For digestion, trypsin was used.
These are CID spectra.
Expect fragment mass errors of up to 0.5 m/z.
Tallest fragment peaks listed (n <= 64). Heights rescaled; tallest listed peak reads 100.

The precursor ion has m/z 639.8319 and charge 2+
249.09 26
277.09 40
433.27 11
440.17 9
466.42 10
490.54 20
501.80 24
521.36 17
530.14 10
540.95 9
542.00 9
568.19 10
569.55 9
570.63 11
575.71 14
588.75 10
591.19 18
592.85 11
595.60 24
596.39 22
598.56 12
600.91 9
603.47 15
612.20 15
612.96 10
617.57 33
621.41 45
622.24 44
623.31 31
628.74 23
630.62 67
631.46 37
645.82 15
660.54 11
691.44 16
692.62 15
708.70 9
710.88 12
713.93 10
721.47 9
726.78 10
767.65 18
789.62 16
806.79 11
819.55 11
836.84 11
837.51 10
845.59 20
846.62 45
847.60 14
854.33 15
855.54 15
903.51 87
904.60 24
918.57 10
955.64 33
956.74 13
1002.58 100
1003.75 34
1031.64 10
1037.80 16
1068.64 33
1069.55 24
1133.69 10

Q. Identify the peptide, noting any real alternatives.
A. FEVGGEAVELTK
Certainty: 99%

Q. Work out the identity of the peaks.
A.
660.54,y6
789.62,y7
846.62,y8
903.51,y9
1002.58,y10
277.09,b2
433.27,b4
918.57,b9
1031.64,b10
249.09,a2
490.54,y4 or b5
630.62,p-H2O²⁺
847.60,y8 13C
904.60,y9 13C
1003.75,y10 13C

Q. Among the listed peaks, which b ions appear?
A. b2, b4, b9 and b10.

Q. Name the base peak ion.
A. m/z 1002.58, ion y10, the last 10 residues (VGGEAVELTK), charge 1+.

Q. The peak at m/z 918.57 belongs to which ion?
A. mz=918.57; ion=b9; description=the first 9 residues (FEVGGEAVE), charge 1+

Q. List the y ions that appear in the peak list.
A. y6, y7, y8, y9 and y10.